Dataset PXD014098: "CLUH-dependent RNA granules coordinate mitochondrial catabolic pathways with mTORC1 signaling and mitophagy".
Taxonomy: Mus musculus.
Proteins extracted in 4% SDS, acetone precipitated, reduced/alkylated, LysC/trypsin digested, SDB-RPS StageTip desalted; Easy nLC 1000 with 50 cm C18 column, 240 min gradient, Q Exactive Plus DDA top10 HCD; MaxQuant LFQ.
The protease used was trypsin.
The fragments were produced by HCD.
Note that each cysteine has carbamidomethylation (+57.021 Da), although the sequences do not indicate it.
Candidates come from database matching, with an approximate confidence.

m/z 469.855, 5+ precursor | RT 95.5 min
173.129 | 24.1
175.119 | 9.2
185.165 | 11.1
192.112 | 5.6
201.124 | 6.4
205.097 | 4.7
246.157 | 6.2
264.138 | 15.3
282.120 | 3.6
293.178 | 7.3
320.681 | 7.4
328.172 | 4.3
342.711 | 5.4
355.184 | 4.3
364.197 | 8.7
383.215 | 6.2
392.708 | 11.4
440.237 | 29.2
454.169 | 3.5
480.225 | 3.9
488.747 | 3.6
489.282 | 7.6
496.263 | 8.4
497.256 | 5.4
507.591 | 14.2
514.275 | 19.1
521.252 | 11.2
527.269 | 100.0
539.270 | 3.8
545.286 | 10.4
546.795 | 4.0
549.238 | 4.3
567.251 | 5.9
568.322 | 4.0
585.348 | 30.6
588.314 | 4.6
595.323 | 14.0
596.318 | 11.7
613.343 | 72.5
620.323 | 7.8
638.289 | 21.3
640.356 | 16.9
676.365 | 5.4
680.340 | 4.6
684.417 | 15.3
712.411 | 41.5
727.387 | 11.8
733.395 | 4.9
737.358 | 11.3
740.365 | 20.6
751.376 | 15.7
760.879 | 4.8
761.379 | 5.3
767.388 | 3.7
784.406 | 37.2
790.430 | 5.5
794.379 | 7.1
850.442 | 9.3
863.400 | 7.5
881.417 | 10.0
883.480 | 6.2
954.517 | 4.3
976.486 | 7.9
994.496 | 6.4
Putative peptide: NGRVSVVLGGDHSLAVGSISGHAR
Chance of being right: 99%
Close rivals: none
PTMs: none | Chemical formula: C98H165N35O32 | Matched intensity: 68% | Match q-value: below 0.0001 | Species: Mus musculus | Measured neutral mass: 2344.239 Da | Order taken from the database: N1-R3, V4-S5, G9-H12, S13-L14
Fragment ions: 173.129 internal-SL-CO; 175.119 y1; 192.112 y3^2; 201.124 internal-SL; 246.157 y2; 264.138 y5^2; 282.120 internal-SGH; 320.681 y6^2; 328.172 b3; 364.197 y7^2; 383.215 y3; 392.708 y8^2; 440.237 y4; 496.263 b5-H2O; 507.591 y16^3; 514.275 b5; 527.269 y5; 545.286 y17^3; 585.348 a6; 596.318 b12^2; 613.343 b6; 640.356 y6; 684.417 a7; 712.411 b7; 727.387 y7; 760.879 y16^2; 761.379 y16^2 isotope; 767.388 y8-NH3; 784.406 y8; 883.480 y9; 954.517 y10